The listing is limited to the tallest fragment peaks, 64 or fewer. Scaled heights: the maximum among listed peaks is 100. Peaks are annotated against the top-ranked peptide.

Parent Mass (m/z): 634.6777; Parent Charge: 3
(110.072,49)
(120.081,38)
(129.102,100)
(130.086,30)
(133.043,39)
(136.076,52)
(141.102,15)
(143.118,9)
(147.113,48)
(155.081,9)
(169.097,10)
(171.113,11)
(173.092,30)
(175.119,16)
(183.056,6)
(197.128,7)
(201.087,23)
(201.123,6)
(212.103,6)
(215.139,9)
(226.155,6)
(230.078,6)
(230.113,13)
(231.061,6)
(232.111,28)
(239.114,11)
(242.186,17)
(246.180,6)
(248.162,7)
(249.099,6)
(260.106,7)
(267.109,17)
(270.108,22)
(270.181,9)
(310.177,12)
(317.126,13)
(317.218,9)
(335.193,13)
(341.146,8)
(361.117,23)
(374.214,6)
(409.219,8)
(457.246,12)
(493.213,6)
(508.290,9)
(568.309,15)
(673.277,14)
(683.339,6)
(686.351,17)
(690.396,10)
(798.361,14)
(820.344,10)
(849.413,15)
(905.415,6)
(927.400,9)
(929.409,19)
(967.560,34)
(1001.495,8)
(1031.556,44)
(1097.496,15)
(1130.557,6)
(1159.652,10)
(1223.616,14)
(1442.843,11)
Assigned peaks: 129.102 [y1-H2O], 147.113 [y1], 1031.556 [y10], 133.043 [immonium C(cam)], 967.560 [y10-CH4SO], 130.086 [y1-NH3], 173.092 [a2], 201.087 [b2], 361.117 [b3], 317.126 [int C(cam)VG], 1442.843 [y14], 1159.652 [y11], 270.181 [int VGI], 317.218 [y3], 246.180 [y2]
First choice: AEC(cam)VGILKPGM(ox)QSVVAVK
Estimated confidence: good
Modified residues: carbamidomethylation on C3 and oxidation on M11 | Monoisotopic mass: 1901.0114 Da | Precursor mass error: -0.1 ppm | Intensity explained: 40% | Cleavages seen: 8 of 17 | Precursor neutral mass: 1901.011 Da | Order not fixed by the main ion series: A1-E2, G5-L7, P9-V15

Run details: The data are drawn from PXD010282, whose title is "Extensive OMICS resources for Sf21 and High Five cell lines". The study's record names Spodoptera frugiperda and Trichoplusia ni. Sample details: strain: Sf21; material: cells; extract: tryptic peptides, high pH reversed-phase prefractionated; method: MaxQuant Andromeda peak list, HCD FTMS. The proteins underwent trypsin digestion. Processing: isotope clusters collapsed and converted to charge 1; other peaks left as measured.